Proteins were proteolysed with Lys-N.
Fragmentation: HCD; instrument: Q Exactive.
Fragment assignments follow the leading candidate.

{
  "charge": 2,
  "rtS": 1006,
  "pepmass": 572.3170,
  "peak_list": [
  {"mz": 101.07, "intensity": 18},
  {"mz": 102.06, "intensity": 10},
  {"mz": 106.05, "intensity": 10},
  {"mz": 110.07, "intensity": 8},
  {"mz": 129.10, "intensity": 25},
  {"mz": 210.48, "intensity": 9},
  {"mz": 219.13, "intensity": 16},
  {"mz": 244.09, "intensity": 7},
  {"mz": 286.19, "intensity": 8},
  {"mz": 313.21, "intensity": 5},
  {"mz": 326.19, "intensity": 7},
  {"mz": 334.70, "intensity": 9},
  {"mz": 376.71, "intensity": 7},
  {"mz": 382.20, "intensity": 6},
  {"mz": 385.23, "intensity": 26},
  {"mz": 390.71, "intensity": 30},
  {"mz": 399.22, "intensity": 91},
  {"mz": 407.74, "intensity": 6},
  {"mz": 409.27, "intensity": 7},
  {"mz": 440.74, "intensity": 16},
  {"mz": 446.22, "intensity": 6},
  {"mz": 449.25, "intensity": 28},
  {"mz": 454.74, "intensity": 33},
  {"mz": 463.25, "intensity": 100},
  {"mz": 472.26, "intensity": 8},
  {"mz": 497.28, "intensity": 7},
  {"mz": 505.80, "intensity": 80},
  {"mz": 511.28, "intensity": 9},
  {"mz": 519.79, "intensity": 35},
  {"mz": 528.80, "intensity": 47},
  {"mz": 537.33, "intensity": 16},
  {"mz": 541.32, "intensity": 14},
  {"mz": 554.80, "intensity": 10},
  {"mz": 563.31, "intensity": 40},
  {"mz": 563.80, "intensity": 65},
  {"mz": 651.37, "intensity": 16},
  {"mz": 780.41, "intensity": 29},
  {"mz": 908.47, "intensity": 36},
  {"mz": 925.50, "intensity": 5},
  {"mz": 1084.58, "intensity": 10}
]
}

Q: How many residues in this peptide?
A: 9 residues in total.

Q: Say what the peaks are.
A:
- 106.05: y1
- 219.13: y2
- 313.21: b2
- 334.70: b5++
- 399.22: b6++
- 925.50: b7
- 463.25: b7++
- 519.79: b8++
- 409.27: b3-NH3
- 537.33: b4-NH3
- 651.37: b5-NH3
- 326.19: b5-NH3++
- 780.41: b6-NH3
- 390.71: b6-NH3++
- 908.47: b7-NH3
- 454.74: b7-NH3++
- 511.28: b8-NH3++
- 563.31: prec-H2O++
- 563.80: prec-NH3++
- 244.09: internal-NE
- 101.07: imm. Q
- 102.06: imm. E

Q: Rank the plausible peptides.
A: RRLQNEQLS (99%)

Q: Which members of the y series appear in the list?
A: y1 and y2.

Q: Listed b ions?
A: b2, b5, b6, b7 and b8.

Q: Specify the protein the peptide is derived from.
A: ATP synthase F1 subunit epsilon (BOX15_Mlig021519g1, A0A267GME3), residues 161 to 169; it is shared, with other genes numbering 4.

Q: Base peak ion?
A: m/z 463.25 corresponds to b7++, i.e. the first 7 residues (RRLQNEQ), charge 2+.